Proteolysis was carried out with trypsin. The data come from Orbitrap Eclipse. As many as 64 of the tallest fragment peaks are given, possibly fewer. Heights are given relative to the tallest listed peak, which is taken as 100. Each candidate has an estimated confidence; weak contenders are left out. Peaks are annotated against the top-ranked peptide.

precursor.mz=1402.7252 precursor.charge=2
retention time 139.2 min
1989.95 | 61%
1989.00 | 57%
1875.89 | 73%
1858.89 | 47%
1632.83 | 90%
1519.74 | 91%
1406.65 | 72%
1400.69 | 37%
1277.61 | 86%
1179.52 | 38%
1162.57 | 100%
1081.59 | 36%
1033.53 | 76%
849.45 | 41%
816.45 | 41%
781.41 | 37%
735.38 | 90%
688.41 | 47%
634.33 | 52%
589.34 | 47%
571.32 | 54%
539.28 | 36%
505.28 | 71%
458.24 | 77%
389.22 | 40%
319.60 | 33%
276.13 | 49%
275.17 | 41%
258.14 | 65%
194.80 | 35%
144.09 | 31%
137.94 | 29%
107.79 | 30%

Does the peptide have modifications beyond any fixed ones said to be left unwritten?
Nope.

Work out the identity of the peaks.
{"258.14": "y2-NH3", "275.17": "y2", "276.13": "b3", "389.22": "b4", "458.24": "b5-H2O", "505.28": "y4", "571.32": "b6-H2O", "589.34": "b6", "634.33": "y5", "688.41": "b7", "735.38": "y6", "816.45": "b8", "1033.53": "y9", "1162.57": "y10", "1277.61": "y11", "1406.65": "y12", "1519.74": "y13", "1632.83": "y14", "1858.89": "y16-NH3", "1875.89": "y16", "1989.00": "y17"}

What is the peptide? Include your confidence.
{"FAGLSLVQLNELLEDEGQLTEMVQK": "high, 99%"}

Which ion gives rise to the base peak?
It is y10 at m/z 1162.57: the last 10 residues (EGQLTEMVQK), charge 1+.

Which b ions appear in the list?
b3, b4, b6, b7 and b8.

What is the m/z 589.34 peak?
m/z 589.34 is identified as b6, representing the first 6 residues (FAGLSL), charge 1+.

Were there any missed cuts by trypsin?
None.